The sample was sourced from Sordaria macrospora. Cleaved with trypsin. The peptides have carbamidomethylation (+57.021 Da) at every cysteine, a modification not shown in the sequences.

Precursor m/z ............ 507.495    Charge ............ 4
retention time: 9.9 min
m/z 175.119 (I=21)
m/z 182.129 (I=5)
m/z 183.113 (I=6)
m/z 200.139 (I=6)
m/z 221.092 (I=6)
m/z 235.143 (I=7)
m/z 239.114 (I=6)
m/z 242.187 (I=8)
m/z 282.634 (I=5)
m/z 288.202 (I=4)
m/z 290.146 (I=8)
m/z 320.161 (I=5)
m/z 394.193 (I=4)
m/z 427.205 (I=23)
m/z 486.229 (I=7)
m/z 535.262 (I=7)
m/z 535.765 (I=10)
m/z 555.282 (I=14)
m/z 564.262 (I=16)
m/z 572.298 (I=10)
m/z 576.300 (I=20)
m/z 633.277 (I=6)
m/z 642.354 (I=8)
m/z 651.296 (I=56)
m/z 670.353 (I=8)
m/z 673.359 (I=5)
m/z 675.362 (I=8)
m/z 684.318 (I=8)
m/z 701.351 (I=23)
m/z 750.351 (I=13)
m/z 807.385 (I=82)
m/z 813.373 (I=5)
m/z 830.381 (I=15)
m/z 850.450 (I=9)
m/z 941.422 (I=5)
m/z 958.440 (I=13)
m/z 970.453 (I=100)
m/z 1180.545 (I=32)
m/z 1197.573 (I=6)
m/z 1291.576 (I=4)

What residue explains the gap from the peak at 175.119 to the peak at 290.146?
The distance between the peaks is 115.027, which fits the residue mass of aspartate (D), 115.027.

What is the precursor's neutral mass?
2025.951 Da. Working: subtract the proton mass 1.00728 from the m/z, then multiply by 4.

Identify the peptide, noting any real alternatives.
KLSENEEQVYGVSHHDR, near certain

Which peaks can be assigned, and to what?
y1	175.119
y2	290.146
y3	427.205
y4	564.262
y4++	282.634
y5	651.296
y6	750.351
y7	807.385
y8	970.453
y9++	535.262
y10	1197.573
b2	242.187
b5	572.298
b6	701.351
b7	830.381
b8	958.440
y5-H2O	633.277
y10-NH3	1180.545
b5-NH3	555.282
b6-NH3	684.318
b7-NH3	813.373
b8-NH3	941.422
int. YG	221.092
int. VYG	320.161

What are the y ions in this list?
y1, y2, y3, y4, y5, y6, y7, y8, y9 and y10.